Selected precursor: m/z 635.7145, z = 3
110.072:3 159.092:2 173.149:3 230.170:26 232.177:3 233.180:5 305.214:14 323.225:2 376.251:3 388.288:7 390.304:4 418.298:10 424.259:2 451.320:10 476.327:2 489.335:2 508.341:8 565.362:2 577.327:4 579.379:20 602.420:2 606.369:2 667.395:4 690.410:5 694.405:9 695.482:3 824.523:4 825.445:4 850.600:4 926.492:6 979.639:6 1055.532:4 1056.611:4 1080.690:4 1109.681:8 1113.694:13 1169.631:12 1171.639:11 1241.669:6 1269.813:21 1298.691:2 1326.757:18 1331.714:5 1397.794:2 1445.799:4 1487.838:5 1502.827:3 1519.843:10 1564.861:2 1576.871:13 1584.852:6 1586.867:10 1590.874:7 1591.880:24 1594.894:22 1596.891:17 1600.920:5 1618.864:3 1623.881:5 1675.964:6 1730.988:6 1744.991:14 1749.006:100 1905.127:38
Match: [TMTpro]-LK[TMTpro]ETMDAGK[TMTpro]
P(correct): 99%
Runners-up: none
Modifications: a TMTpro tag on the N-terminus, a TMTpro tag on K2 and a TMTpro tag on K9
Mass error: -0.3 ppm
Bond coverage: 8 of 8
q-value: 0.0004
Protein match: Adenylate kinase 3 (AK2, A0A9F2RBZ2)
Residues: 16-24
Observed mass: 1904.122 Da
Stretches of unproven order: none
Ion assignments: 305.214 whole tag, 390.304 a1, 418.298 b1, 451.320 y1, 508.341 y2, 579.379 y3, 606.369 b5^2+, 694.405 y4, 825.445 y5, 850.600 b2, 926.492 y6, 979.639 b3, 1055.532 y7, 1080.690 b4, 1326.757 b6, 1397.794 b7, 1487.838 y8, 1905.127 prec

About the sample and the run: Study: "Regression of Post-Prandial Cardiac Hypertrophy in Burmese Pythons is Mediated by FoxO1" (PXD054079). The sample is from Python bivittatus. Digestion enzyme: trypsin. Acquisition instrument: Q Exactive HF-X. Charge deconvolution was applied to those fragments whose charge was readable.